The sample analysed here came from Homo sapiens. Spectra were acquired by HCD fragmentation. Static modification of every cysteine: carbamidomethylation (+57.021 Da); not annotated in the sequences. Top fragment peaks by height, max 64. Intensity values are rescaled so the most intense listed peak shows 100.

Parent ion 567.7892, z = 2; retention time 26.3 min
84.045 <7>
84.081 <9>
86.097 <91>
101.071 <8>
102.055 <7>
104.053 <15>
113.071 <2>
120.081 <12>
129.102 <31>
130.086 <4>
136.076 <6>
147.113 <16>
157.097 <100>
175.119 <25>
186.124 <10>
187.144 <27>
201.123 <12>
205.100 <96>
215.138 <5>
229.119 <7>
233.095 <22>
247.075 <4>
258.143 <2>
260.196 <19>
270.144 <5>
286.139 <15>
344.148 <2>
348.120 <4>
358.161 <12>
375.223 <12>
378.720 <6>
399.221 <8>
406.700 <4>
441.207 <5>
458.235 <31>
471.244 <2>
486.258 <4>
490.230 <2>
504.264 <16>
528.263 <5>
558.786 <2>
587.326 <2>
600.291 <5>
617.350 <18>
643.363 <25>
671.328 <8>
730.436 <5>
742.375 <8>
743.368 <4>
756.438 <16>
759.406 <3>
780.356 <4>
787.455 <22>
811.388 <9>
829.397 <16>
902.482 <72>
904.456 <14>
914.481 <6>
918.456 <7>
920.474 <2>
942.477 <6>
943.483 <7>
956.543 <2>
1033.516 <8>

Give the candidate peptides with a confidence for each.
TMDGLIEDIK
Certainty: 0.99

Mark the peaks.
84.045 -> Imm-E-H2O, 84.081 -> Imm-K-NH3, 86.097 -> Imm-L/I, 102.055 -> Imm-E, 104.053 -> Imm-M, 129.102 -> y1-H2O, 130.086 -> y1-NH3, 147.113 -> y1, 201.123 -> internal DI-CO, 205.100 -> a2, 229.119 -> internal DI, 233.095 -> b2, 247.075 -> internal MD, 260.196 -> y2, 286.139 -> internal DGL, 348.120 -> b3, 358.161 -> internal IED, 375.223 -> y3, 399.221 -> internal DGLI, 471.244 -> internal LIED, 486.258 -> y4-H2O, 504.264 -> y4, 558.786 -> prec-H2O++, 617.350 -> y5, 730.436 -> y6, 787.455 -> y7, 902.482 -> y8, 1033.516 -> y9

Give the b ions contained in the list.
b2 and b3.

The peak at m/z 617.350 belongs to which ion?
The ion y5 gives the peak at m/z 617.350; it corresponds to the last 5 residues (IEDIK), charge 1+.

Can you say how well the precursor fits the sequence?
Theory gives m/z 567.7892; the error is then 0.0 ppm.

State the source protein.
Small ribosomal subunit protein bS21m (MRPS21, P82921), residues 31 to 40.